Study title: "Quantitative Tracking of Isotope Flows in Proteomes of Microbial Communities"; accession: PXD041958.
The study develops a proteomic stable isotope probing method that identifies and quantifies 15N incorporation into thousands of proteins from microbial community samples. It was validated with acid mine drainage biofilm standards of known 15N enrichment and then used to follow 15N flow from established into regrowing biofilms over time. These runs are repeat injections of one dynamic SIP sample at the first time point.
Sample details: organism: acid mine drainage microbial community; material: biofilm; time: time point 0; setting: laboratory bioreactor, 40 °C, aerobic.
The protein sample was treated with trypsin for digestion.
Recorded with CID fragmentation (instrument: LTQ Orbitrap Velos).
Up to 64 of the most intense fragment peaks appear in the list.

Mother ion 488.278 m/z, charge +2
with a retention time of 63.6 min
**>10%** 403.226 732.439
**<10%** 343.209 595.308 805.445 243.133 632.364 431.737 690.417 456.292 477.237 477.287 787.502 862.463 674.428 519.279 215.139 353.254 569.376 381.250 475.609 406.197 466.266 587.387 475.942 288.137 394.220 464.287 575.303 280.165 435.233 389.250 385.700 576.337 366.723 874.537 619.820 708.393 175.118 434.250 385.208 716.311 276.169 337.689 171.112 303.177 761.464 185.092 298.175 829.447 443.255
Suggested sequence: LGPITFAQ(+0.98)K (highly likely)
Chemical formula: C46H74N10O13 | Monoisotopic mass: 974.5437 Da | Explained intensity: 58% | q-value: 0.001 | Measured neutral mass: 974.541 Da | Order not fixed by the main ion series: T5-Q8
Peak identities: [(595.308, "y5"), (708.393, "y6"), (805.445, "y7"), (403.226, "y7++"), (862.463, "y8"), (431.737, "y8++"), (171.112, "b2"), (381.250, "b4"), (829.447, "b8"), (477.237, "y4-NH3"), (394.220, "y7-H2O++"), (464.287, "b5-H2O"), (353.254, "a4"), (215.139, "internal IT")]